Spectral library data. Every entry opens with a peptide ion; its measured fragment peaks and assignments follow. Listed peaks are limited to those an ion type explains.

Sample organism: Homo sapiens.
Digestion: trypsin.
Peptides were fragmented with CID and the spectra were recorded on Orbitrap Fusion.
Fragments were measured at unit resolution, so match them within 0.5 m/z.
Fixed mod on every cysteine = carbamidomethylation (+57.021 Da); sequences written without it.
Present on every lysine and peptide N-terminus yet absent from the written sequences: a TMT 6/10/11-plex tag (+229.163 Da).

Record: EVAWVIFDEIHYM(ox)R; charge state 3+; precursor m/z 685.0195
311.69/11 <y4^2+>|322.23/9 <y2>|
368.27/9 <y5^2+>|485.18/40 <y3>|
486.20/13 <y3 M+1>|529.26/18 <b3>|
564.02/36 <y8^2+>|620.48/23 <y9^2+>|
622.20/60 <y4>|623.35/28 <y4 M+1>|
715.54/59 <b4>|735.40/21 <y5>|
736.50/6 <y5 M+1>|785.30/75 <b11^2+>|
814.44/100 <b5>|815.64/54 <b5 M+1>|
864.29/14 <y6>|865.20/8 <y6 M+1>|
866.85/45 <b12^2+>|927.56/58 <b6>|
928.54/28 <b6 M+1>|979.41/30 <y7>|
1126.50/33 <y8>|1127.57/25 <y8 M+1>|
1189.68/15 <b8>|1318.70/13 <b9>|
1319.70/9 <b9 M+1>|1431.77/10 <b10>|
1432.73/11 <b10 M+1>
Confidence: 0.99

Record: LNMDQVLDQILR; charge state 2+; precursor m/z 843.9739
315.19/5 <a1>|343.32/11 <b1>|
457.24/10 <b2>|511.29/11 <y4-18>|
529.29/79 <y4>|530.42/6 <y4 M+1>|
588.36/6 <b3>|644.26/6 <y5>|
703.34/77 <b4>|813.44/7 <b5-18>|
831.38/26 <b5>|835.13/18 <p-18^2+>|
930.61/28 <b6>|966.58/8 <y8-18>|
967.52/22 <y8-17>|968.65/4 <y8-17 M+1>|
984.57/47 <y8>|1043.46/14 <b7>|
1044.41/4 <b7 M+1>|1081.64/3 <y9-18>|
1099.68/13 <y9>|1158.74/100 <b8>|
1230.79/12 <y10>|1286.63/10 <b9>|
1344.70/28 <y11>|1399.78/8 <b10>|
1512.81/13 <b11>
Confidence: 0.99

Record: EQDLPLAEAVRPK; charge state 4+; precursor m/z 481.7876
358.39/9 <b4^2+ or y1-18>|364.90/3 <y4^2+>|
400.45/2 <y5^2+>|404.06/75 <y9^3+>|
463.39/5 <b6^2+>|464.96/10 <y6^2+>|
498.99/4 <b7^2+>|500.49/14 <y7^2+>|
556.97/8 <y8^2+>|599.03/2 <b9^2+>|
602.35/24 <b3>|603.53/4 <b3 M+1>|
605.61/100 <y9^2+>|715.40/25 <b4>
Confidence: 0.99